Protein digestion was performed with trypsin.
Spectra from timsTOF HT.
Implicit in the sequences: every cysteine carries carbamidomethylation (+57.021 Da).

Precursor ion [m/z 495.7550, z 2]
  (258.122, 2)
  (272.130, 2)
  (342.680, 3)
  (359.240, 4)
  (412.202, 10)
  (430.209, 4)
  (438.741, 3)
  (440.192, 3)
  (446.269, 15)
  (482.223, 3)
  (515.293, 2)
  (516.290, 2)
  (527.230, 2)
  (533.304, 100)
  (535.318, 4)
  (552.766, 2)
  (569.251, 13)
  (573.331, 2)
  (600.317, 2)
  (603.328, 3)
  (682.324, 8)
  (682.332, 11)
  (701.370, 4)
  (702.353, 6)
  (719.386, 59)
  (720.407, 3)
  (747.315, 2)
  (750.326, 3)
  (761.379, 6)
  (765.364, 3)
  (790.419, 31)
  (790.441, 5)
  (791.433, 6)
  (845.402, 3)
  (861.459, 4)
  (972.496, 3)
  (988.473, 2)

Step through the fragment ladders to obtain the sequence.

The precursor ion (m/z 495.7550, charge 2+) has a neutral mass of 989.495 Da.

y series from the C-terminal end, starting value H2O + H+ (19.018):
y(n) 359.240: +340.222 = a gap (residues unknown)
y(n) 446.269: +87.029 = S
y(n) 533.304: +87.035 = S
y(n) 719.386: +186.082 = W
y(n) 790.419: +71.033 = A
y(n) 861.459: +71.040 = A
How far from the last y ion to MH+? 129.04 = E

Result: EAAWSS{340.222}, incomplete where a mass is shown.

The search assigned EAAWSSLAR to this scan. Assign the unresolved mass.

LAR accounts for the 340.222 gap (calc. 340.222).
Its calculated mass is 989.493 Da, and the precursor gives 989.495.

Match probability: 0.99
Fragment ions: y3 at 359.240, y4 at 446.269, y5 at 533.304, y6 at 719.386, y7 at 790.419, y8 at 861.459, y5-18 at 515.293, y6-18 at 701.370, y6-17 at 702.353, b4-18 at 440.192, b5-18 at 527.230, int. AW at 258.122